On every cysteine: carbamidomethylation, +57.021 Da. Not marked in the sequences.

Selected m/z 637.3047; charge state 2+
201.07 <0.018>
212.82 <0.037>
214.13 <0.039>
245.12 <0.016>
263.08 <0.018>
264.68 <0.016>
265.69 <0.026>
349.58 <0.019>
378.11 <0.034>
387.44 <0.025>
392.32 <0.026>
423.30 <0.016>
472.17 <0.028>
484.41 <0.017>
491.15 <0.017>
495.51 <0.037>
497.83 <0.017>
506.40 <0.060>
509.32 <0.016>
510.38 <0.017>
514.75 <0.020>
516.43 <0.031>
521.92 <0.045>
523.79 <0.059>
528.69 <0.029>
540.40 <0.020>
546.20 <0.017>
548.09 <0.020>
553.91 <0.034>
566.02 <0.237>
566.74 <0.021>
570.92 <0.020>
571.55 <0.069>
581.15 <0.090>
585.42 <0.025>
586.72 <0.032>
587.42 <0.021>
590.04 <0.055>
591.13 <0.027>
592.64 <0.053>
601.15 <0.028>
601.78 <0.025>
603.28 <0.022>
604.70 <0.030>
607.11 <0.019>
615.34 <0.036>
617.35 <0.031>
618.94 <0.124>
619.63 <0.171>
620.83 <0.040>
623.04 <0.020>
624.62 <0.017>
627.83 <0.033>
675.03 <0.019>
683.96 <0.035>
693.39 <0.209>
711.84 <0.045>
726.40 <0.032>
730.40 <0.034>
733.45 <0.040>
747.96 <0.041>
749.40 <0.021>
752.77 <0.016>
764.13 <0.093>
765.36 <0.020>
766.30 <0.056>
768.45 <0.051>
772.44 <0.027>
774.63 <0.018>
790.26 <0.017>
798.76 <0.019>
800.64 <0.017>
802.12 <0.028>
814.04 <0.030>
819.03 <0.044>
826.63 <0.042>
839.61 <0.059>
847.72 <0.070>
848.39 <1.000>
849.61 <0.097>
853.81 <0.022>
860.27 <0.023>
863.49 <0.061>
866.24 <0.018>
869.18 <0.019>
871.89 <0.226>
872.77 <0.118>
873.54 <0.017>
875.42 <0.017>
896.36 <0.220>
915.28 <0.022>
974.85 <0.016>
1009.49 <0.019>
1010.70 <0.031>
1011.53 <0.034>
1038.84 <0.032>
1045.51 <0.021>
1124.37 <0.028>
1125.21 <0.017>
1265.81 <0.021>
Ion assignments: 581.15 -> y5, 896.36 -> y8 +PAF, 378.11 -> b3 +TYL, 693.39 -> b6 +PAF, 764.13 -> b7 +A, 1011.53 -> b9 +CS, 1124.37 -> b10 +I, 1125.21 -> b10 isotope
Likeliest peptide: TYLPAFACSIM (0.70)

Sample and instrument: Organisms in this study: Acetobacterium wieringae and Anaerotignum neopropionicum DSM 3847. The sample: strain: Acetobacterium wieringae strain JM + Anaerotignum neopropionicum DSM 3847; material: cell pellet; treatment: carbon monoxide with 20 mM acetate; medium: basal medium with 1 mM formate, 0.1 g/L yeast extract, 20 mM acetate, CO/N2/CO2 (50:30:20) headspace; time: day 15; extract: SDS lysate, in-gel trypsin digest; fraction: gel slice 3. Digest: trypsin. The peptide ions were fragmented by CID; the mass spectrometer was LTQ Orbitrap. Fragment m/z values are accurate only to about 0.5.